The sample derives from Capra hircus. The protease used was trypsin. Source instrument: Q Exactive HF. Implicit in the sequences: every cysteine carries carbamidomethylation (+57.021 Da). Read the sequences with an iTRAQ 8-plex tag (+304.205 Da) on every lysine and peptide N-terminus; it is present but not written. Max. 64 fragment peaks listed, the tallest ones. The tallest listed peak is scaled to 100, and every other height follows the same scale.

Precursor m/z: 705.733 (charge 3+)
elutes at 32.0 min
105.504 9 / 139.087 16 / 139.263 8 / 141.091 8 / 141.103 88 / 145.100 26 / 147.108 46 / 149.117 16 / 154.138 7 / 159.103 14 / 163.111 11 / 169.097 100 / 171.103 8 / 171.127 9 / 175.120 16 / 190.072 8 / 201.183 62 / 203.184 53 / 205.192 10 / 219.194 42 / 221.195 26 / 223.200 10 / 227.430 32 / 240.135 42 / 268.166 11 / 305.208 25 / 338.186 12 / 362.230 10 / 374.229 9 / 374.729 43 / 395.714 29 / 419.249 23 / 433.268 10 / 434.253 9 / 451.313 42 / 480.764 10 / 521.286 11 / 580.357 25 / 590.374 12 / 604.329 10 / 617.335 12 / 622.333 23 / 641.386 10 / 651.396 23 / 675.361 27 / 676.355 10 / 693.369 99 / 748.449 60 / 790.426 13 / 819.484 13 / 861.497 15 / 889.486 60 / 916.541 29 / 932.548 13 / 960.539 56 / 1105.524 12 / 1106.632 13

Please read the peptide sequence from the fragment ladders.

The neutral mass of the precursor (m/z 705.733, 3+) is 2114.177 Da.

Here is the y series, read from the C-terminus and starting from water plus a proton (19.018):
y1 451.313: +432.295 = K(+304.21)
y2 580.357: +129.044 = E
y3 651.396: +71.039 = A
y4 748.449: +97.053 = P
y5 819.484: +71.035 = A
y6 916.541: +97.057 = P
Subtracting the last y ion from MH+: 1198.64 = an open gap

b ions: N-terminus first, starting mass one proton (1.007):
b2 521.286: +520.279 = tentatively D + T, or E + S, after taking off the terminal +304.21, order unknown
b3 622.333: +101.047 = T
b4 693.369: +71.036 = A
b5 790.426: +97.057 = P
b6 889.486: +99.060 = V
b7 960.539: +71.053 = A

b 960.539 plus y 916.541 differs from the neutral mass plus two protons by 239.11 = an open gap

Partial sequence: [520.279 Da]TAPVA[239.11 Da]PAPAEK.

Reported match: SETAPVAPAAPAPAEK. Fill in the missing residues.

520.279 = (itraq8)-SE (calculated 520.280)
239.11 = PAA (calculated 239.127)
Total: 2114.183 Da calculated, 2114.177 Da from the precursor.

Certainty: very strong, 99%
Peaks accounted for:
ion	m/z
internal APA	240.135
internal APV	268.166
y4++	374.729
y1+	451.313
b2+	521.286
y2+	580.357
b3-H2O+	604.329
b3+	622.333
y3+	651.396
b4-H2O+	675.361
b4+	693.369
y4+	748.449
b5+	790.426
y5+	819.484
a6+	861.497
b6+	889.486
y6+	916.541
b7+	960.539